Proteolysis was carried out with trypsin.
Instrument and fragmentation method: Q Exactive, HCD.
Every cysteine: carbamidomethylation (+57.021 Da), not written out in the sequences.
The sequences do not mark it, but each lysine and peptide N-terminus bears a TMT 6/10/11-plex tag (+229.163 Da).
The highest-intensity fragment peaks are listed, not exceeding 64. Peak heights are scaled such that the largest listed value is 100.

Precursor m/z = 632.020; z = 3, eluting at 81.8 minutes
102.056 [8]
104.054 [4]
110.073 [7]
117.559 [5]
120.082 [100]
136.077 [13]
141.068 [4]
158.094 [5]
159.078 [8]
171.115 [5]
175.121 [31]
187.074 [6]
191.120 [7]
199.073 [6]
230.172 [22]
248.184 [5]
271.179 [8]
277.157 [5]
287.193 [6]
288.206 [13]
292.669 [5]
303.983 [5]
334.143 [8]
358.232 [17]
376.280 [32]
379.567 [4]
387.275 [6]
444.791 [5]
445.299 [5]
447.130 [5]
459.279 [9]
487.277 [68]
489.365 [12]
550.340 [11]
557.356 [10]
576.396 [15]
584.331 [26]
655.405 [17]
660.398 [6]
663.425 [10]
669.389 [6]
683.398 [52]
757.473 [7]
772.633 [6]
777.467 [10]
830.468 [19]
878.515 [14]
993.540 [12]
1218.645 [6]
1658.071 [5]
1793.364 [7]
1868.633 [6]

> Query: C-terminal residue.
Residue: arginine (R).

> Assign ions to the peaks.
y1 at 175.121 | y2 at 288.206 | y3 at 387.275 | y4 at 550.340 | y5 at 663.425 | y6 at 777.467 | y7 at 878.515 | y8 at 993.540 | b1 at 358.232 | b2 at 487.277 | b3 at 584.331 | b4 at 683.398 | b5 at 830.468 | y1-NH3 at 158.094 | y2-NH3 at 271.179 | a2 at 459.279 | a4 at 655.405 | internal AD-CO at 159.078 | internal AD at 187.074 | internal LY at 277.157 | internal FAD at 334.143 | E immonium at 102.056 | F immonium at 120.082 | Y immonium at 136.077 | intact tag at 230.172

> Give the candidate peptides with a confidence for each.
QEPVFADTNLYVLR, almost certain, 99%

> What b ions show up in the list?
b1, b2, b3, b4 and b5.

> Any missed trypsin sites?
No missed sites.

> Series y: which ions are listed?
y1, y2, y3, y4, y5, y6, y7 and y8.

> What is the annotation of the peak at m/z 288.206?
It is y2 at m/z 288.206: the last 2 residues (LR), charge 1+.